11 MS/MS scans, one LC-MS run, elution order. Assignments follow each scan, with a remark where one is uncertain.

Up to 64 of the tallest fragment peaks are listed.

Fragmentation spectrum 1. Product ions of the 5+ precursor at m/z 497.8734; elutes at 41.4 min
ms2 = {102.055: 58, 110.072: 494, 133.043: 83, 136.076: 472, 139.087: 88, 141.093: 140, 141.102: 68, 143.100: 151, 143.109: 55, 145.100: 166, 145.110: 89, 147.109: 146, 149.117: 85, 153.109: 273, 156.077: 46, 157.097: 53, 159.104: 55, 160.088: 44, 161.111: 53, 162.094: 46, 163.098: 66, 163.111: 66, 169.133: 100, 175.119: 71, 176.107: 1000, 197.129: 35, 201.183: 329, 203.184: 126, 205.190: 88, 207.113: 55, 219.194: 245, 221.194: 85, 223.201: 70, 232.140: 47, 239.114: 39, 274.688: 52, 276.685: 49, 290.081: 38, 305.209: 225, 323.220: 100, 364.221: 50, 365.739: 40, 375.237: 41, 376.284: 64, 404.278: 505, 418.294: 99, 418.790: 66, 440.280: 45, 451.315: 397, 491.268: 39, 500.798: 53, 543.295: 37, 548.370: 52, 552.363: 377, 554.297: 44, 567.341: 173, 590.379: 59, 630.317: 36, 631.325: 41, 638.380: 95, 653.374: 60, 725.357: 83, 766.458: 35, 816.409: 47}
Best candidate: (+304.21)-VYAC(+57.02)EVTHQGLSSPVTK(+304.21) as its M+1 isotope
Match probability: 50%
Marked peaks: 451.315 -> y(1) +K(+304.21) | 552.363 -> y(2) +T | 276.685 -> y(2)(2+) | 404.278 -> b(1) +(+304.21)-V | 567.341 -> b(2) +Y | 638.380 -> b(3) +A | 725.357 -> b(10)(2+) | 365.739 -> y(4)-H2O(2+) | 816.409 -> b(12)-H2O(2+) | 376.284 -> a(1) | 102.055 -> immonium E | 110.072 -> immonium H | 133.043 -> immonium C(cam) | 136.076 -> immonium Y | 305.209 -> whole tag

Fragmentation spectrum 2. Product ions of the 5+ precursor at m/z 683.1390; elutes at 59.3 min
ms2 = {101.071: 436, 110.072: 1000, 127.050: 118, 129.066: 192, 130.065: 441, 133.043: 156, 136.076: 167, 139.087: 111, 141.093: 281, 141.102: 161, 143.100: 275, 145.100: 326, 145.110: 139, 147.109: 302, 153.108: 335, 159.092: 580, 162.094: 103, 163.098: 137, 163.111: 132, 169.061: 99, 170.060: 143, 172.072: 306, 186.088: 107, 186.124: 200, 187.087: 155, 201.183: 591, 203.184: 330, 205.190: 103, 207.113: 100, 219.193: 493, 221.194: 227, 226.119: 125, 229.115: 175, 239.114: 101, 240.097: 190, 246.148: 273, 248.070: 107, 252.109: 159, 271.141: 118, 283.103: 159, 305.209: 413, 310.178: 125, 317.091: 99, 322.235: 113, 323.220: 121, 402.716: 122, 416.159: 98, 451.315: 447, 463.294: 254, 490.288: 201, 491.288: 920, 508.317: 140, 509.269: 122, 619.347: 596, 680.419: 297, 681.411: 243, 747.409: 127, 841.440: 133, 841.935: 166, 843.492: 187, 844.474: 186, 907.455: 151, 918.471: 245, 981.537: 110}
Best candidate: (+304.21)-WQQGNVFSC(+57.02)SVMHEALHNHYTQK(+304.21) as its M+2 isotope
Match probability: 40%
Alternatives: (+304.21)-WQQGNVFSC(+57.02)SVMHEALHNHYTQ(+0.98)K(+304.21) as its M+1 isotope 35%; (+304.21)-WQQGNVFSC(+57.02)SVMHEALHN(+0.98)HYTQK(+304.21) as its M+1 isotope 15%
Marked peaks (top candidate): 451.315 -> y(1) +K(+304.21) | 680.419 -> y(3) +TQ | 843.492 -> y(4) +Y | 841.440 -> y(11)(2+) | 491.288 -> b(1) +(+304.21)-W | 619.347 -> b(2) +Q | 747.409 -> b(3) +Q | 918.471 -> b(5) +GN | 463.294 -> a(1) | 271.141 -> int. GNV | 101.071 -> immonium Q | 110.072 -> immonium H | 133.043 -> immonium C(cam) | 136.076 -> immonium Y | 159.092 -> immonium W | 305.209 -> whole tag | 841.935 -> y(11)(2+) isotope

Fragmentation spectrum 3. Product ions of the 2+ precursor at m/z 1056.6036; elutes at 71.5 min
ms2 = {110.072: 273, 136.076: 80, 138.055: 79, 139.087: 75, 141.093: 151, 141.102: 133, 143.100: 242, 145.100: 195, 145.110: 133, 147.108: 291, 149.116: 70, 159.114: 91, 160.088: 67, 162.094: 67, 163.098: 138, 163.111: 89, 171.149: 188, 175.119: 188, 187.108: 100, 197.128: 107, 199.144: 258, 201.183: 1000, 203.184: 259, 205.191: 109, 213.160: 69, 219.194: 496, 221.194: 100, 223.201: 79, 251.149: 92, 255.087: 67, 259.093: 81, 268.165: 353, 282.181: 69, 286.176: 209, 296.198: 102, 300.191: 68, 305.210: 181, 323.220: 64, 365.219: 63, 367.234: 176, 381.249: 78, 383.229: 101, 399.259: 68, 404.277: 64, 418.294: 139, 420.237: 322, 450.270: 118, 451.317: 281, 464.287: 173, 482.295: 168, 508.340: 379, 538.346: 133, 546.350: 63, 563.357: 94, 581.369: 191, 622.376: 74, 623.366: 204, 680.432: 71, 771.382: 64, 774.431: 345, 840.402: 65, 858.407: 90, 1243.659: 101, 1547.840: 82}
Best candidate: VVSVLTVLHQDWLNGK(+304.21)
Match probability: 85%
Marked peaks: 451.317 -> y(1) +K(+304.21) | 508.340 -> y(2) +G | 199.144 -> b(2) +VV | 286.176 -> b(3) +S | 268.165 -> b(3)-H2O | 367.234 -> b(4)-H2O | 581.369 -> b(6)-H2O | 680.432 -> b(7)-H2O | 171.149 -> a(2) | 282.181 -> int. SVL-H2O | 300.191 -> int. SVL | 399.259 -> int. VSVL | 110.072 -> immonium H

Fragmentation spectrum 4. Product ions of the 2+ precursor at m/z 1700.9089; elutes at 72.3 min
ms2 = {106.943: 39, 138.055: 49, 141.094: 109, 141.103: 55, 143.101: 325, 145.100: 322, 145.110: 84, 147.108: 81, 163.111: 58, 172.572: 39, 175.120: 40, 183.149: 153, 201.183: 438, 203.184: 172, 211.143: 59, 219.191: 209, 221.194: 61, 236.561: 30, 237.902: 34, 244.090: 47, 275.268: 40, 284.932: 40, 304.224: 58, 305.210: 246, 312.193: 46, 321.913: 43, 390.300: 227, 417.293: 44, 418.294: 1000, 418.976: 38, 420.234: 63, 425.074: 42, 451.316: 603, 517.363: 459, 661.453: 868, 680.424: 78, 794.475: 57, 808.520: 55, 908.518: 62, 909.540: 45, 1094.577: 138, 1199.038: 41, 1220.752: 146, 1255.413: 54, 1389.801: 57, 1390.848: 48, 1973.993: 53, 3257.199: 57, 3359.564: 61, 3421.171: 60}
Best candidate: (+304.21)-IVYNNADGTEINEVEVDPITTFPLK(+304.21) as its M+1 isotope
Match probability: 85%
Marked peaks: 451.316 -> y(1) +K(+304.21) | 661.453 -> y(3) +PL | 808.520 -> y(4) +F | 1220.752 -> y(8) | 418.294 -> b(1) +(+304.21)-I | 517.363 -> b(2) +V | 680.424 -> b(3) +Y | 794.475 -> b(4) +N | 908.518 -> b(5) +N | 1094.577 -> b(7) +AD | 390.300 -> a(1) | 183.149 -> int. PI-CO | 211.143 -> int. PI | 244.090 -> int. NE | 312.193 -> int. PIT | 305.210 -> whole tag

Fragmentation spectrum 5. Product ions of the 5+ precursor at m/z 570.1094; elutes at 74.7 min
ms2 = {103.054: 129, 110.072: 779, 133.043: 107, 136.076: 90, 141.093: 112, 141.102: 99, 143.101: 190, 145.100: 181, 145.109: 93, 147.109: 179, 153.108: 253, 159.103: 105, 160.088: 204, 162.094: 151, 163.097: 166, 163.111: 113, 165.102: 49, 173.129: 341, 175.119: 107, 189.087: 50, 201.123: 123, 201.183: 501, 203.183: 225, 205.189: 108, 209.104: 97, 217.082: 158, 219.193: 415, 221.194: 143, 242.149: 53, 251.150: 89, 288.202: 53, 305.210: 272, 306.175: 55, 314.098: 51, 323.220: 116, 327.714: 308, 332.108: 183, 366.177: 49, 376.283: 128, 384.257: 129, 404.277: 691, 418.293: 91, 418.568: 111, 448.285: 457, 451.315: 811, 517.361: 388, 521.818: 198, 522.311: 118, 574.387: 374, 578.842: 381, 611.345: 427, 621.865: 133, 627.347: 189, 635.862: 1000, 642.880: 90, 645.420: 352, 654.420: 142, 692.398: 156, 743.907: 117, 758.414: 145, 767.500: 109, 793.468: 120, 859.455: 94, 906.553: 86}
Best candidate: (+304.21)-VIHLQFNNIASITDDTFC(+57.02)K(+304.21) as its M+2 isotope
Match probability: 99%
Marked peaks: 451.315 -> y(1) +K(+304.21) | 611.345 -> y(2) +C(+57.02) | 306.175 -> y(2)(2+) | 758.414 -> y(3) +F | 859.455 -> y(4) +T | 404.277 -> b(1) +(+304.21)-V | 517.361 -> b(2) +I | 654.420 -> b(3) +H | 327.714 -> b(3)(2+) | 767.500 -> b(4) +L | 384.257 -> b(4)(2+) | 448.285 -> b(5)(2+) +Q | 521.818 -> b(6)(2+) +F | 578.842 -> b(7)(2+) +N | 635.862 -> b(8)(2+) +N | 692.398 -> b(9)(2+) +I | 627.347 -> b(8)-NH3(2+) | 376.283 -> a(1) | 173.129 -> int. SI-CO | 189.087 -> int. TD-CO | 201.123 -> int. SI | 217.082 -> int. TD | 242.149 -> int. LQ | 251.150 -> int. IH | 314.098 -> int. TDD-H2O | 332.108 -> int. TDD | 110.072 -> immonium H | 133.043 -> immonium C(cam) | 305.210 -> whole tag

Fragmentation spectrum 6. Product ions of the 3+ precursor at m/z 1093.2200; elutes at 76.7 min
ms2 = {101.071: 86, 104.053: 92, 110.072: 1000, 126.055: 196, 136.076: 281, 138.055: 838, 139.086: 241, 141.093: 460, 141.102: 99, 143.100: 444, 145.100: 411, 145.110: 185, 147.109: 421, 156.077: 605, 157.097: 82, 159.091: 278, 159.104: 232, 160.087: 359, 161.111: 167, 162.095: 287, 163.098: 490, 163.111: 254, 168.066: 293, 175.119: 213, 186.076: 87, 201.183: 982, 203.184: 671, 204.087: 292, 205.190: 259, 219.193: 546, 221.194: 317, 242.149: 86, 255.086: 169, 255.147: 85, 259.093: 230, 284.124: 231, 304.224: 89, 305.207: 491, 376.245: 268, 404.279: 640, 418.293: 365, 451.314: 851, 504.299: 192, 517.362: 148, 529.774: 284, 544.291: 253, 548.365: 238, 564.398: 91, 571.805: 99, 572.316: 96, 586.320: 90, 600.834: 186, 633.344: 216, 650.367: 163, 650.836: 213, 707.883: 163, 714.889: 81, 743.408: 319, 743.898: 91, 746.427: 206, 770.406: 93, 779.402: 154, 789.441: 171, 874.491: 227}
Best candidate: (+304.21)-AQELQQTGVLGAFESSFWHM(+15.99)QEK(+304.21) as its M+2 isotope
Match probability: 30%
Alternatives: (+304.21)-AQELQQTGVLGAFESSFWHM(+15.99)Q(+0.98)EK(+304.21) as its M+1 isotope 5%; (+304.21)-AQELQQ(+0.98)TGVLGAFESSFWHM(+15.99)QEK(+304.21) as its M+1 isotope 5%
Marked peaks (top candidate): 451.314 -> y(1) +K(+304.21) | 376.245 -> b(1) +(+304.21)-A | 504.299 -> b(2) +Q | 633.344 -> b(3) +E | 746.427 -> b(4) +L | 874.491 -> b(5) +Q | 101.071 -> immonium Q | 104.053 -> immonium M | 110.072 -> immonium H | 159.091 -> immonium W | 305.207 -> whole tag

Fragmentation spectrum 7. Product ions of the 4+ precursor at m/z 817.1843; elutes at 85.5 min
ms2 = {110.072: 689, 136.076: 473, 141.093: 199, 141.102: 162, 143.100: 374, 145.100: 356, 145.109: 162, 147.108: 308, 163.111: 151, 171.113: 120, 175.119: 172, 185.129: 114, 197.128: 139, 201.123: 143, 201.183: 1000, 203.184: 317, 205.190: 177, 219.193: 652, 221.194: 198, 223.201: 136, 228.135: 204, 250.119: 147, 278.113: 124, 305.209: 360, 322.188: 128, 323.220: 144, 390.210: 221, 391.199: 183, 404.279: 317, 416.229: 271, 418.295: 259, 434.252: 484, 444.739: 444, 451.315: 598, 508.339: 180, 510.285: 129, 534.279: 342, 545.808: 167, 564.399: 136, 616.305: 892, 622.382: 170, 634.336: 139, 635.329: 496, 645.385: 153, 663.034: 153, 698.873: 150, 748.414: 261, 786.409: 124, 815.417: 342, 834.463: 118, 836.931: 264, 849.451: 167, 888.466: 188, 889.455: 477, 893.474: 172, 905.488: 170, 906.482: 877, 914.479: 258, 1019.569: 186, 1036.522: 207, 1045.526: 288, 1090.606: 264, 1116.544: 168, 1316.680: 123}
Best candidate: (+304.21)-GGN(+0.98)TLTGLALNYIFENSFK(+304.21)PEAGSR
Match probability: 95%
Marked peaks: 175.119 -> y(1) +R | 390.210 -> y(4) +AGS | 616.305 -> y(6) +PE | 698.873 -> y(10)(2+) | 836.931 -> y(12)(2+) +FE | 893.474 -> y(13)(2+) +I | 534.279 -> b(3) +(+304.21)-GGN(+0.98) | 635.329 -> b(4) +T | 748.414 -> b(5) +L | 849.451 -> b(6) +T | 906.482 -> b(7) +G | 1019.569 -> b(8) +L | 1090.606 -> b(9) +A | 888.466 -> b(7)-H2O | 889.455 -> b(7)-NH3 | 391.199 -> int. LNY | 136.076 -> immonium Y

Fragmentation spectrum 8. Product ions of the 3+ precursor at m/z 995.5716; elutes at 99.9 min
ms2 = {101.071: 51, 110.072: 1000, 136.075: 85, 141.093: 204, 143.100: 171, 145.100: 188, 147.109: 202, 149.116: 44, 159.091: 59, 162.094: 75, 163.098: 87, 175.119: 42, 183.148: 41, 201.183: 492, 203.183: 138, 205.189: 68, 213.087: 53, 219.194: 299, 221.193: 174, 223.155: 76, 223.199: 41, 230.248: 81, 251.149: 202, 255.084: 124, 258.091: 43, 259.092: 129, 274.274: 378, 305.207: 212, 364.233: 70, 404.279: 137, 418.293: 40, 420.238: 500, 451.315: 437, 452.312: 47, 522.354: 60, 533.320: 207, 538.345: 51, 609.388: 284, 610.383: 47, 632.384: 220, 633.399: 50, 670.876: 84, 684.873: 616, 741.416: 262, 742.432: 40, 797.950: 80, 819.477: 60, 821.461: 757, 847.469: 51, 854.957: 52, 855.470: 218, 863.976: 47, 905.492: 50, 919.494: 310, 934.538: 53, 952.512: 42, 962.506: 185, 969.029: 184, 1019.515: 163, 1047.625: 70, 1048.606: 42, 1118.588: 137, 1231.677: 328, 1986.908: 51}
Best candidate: (+304.21)-DIVTNN(+0.98)GVIHLIDQVLIPDSAK(+304.21) as its M+1 isotope
Match probability: 90%
Marked peaks: 451.315 -> y(1) +K(+304.21) | 522.354 -> y(2) +A | 609.388 -> y(3) +S | 821.461 -> y(5) +PD | 934.538 -> y(6) +I | 1047.625 -> y(7) +L | 420.238 -> b(1) +(+304.21)-D | 533.320 -> b(2) +I | 632.384 -> b(3) +V | 847.469 -> b(5) +TN | 962.506 -> b(6) +N(+0.98) | 1019.515 -> b(7) +G | 1118.588 -> b(8) +V | 1231.677 -> b(9) +I | 684.873 -> b(10)(2+) +H | 741.416 -> b(11)(2+) +L | 797.950 -> b(12)(2+) +I | 855.470 -> b(13)(2+) +D | 919.494 -> b(14)(2+) +Q | 969.029 -> b(15)(2+) +V | 819.477 -> a(5) | 213.087 -> int. PD | 223.155 -> int. IH-CO | 251.149 -> int. IH | 364.233 -> int. IHL | 101.071 -> immonium Q | 110.072 -> immonium H

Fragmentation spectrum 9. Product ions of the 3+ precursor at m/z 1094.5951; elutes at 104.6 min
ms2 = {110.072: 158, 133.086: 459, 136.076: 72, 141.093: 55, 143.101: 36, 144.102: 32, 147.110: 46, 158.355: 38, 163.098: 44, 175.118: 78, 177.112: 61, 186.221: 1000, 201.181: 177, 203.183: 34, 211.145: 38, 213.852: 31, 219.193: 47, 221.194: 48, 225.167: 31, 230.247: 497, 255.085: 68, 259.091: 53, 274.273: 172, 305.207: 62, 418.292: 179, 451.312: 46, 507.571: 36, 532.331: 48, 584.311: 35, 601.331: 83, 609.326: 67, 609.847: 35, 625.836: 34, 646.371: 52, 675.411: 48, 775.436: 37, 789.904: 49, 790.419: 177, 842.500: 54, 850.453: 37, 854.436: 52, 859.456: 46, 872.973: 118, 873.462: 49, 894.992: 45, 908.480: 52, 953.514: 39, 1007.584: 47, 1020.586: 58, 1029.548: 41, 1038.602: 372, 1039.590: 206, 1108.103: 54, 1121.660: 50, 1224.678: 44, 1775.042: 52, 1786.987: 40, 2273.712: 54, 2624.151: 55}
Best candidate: (+304.21)-LNNLTFLYLD(-18.01)HNALESVPLNLPESLR
Match probability: 35%
Marked peaks: 175.118 -> y(1) +R | 601.331 -> y(5) | 1038.602 -> y(9) | 1224.678 -> y(11) +SV | 894.992 -> y(16)(2+) | 418.292 -> b(1) +(+304.21)-L | 532.331 -> b(2) +N | 646.371 -> b(3) +N | 1007.584 -> b(6) +LTF | 872.973 -> b(12)(2+) | 908.480 -> b(13)(2+) +A | 1029.548 -> b(15)(2+) +LE | 584.311 -> y(5)-NH3 | 1020.586 -> y(9)-H2O | 842.500 -> b(5)-H2O | 110.072 -> immonium H | 136.076 -> immonium Y

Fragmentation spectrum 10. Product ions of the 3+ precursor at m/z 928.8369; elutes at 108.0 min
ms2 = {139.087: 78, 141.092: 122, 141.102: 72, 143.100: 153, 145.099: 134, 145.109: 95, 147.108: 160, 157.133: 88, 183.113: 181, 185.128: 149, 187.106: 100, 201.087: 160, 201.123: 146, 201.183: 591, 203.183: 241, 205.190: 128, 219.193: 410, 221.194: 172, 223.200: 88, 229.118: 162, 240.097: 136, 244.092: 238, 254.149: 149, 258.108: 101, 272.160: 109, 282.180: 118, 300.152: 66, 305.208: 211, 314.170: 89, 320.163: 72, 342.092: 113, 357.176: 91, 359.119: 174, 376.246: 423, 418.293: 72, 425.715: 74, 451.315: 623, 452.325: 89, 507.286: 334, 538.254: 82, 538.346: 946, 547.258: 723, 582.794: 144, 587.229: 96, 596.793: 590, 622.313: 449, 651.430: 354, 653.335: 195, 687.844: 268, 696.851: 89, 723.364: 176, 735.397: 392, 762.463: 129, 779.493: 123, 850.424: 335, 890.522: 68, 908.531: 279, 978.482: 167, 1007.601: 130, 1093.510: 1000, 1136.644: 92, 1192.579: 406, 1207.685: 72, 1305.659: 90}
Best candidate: (+304.21)-AMDLDQDVLSALAEVEQLSK(+304.21) as its M+1 isotope
Match probability: 99%
Marked peaks: 451.315 -> y(1) +K(+304.21) | 538.346 -> y(2) +S | 651.430 -> y(3) +L | 779.493 -> y(4) +Q | 908.531 -> y(5) +E | 1007.601 -> y(6) +V | 1136.644 -> y(7) +E | 1207.685 -> y(8) +A | 376.246 -> b(1) +(+304.21)-A | 507.286 -> b(2) +M | 622.313 -> b(3) +D | 735.397 -> b(4) +L | 850.424 -> b(5) +D | 978.482 -> b(6) +Q | 1093.510 -> b(7) +D | 1192.579 -> b(8) +V | 1305.659 -> b(9) +L | 762.463 -> y(4)-NH3 | 890.522 -> y(5)-H2O | 157.133 -> int. AL-CO | 183.113 -> int. LS-H2O | 185.128 -> int. AL | 201.087 -> int. AE | 201.123 -> int. LS | 229.118 -> int. DL | 240.097 -> int. EQ-H2O | 244.092 -> int. DQ | 254.149 -> int. LSA-H2O | 258.108 -> int. EQ | 272.160 -> int. LSA | 300.152 -> int. AEV | 314.170 -> int. LAE | 357.176 -> int. LDQ | 359.119 -> int. DQD | 305.208 -> whole tag

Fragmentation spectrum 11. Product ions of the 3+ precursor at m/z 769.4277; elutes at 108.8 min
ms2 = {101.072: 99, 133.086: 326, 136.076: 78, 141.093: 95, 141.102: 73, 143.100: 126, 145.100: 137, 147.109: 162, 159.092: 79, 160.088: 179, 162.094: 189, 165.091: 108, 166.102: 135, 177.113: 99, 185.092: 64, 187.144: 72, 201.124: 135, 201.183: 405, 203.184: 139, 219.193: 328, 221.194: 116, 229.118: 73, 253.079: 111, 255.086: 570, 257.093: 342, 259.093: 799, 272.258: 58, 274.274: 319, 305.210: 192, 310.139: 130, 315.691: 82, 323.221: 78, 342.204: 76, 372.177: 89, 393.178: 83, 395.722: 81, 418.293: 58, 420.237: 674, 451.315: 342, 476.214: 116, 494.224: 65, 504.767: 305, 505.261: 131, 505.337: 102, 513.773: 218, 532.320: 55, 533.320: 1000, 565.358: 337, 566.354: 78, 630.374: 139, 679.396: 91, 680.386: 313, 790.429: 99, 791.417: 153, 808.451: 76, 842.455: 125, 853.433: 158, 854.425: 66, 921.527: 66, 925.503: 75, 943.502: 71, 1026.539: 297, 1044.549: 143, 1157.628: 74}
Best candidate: (+304.21)-DLPPDTTLLDLQN(+0.98)NK(+304.21)
Match probability: 90%
Alternatives: (+304.21)-DLPPDTTLLDLQNN(+0.98)K(+304.21) 5%
Marked peaks (top candidate): 451.315 -> y(1) +K(+304.21) | 565.358 -> y(2) +N | 680.386 -> y(3) +N(+0.98) | 808.451 -> y(4) +Q | 921.527 -> y(5) +L | 790.429 -> y(11)(2+) | 420.237 -> b(1) +(+304.21)-D | 533.320 -> b(2) +L | 630.374 -> b(3) +P | 842.455 -> b(5) +PD | 943.502 -> b(6) +T | 1044.549 -> b(7) +T | 1157.628 -> b(8) +L | 791.417 -> y(4)-NH3 | 925.503 -> b(6)-H2O | 1026.539 -> b(7)-H2O | 310.139 -> int. PPD | 342.204 -> int. LLD | 101.072 -> immonium Q | 305.210 -> whole tag

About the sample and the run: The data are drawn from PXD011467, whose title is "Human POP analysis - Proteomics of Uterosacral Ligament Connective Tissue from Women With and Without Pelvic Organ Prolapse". The sample analysed here came from Homo sapiens. Sample details: material: uterosacral ligament connective tissue. Proteolytic enzyme: trypsin. Instrument used: Q Exactive.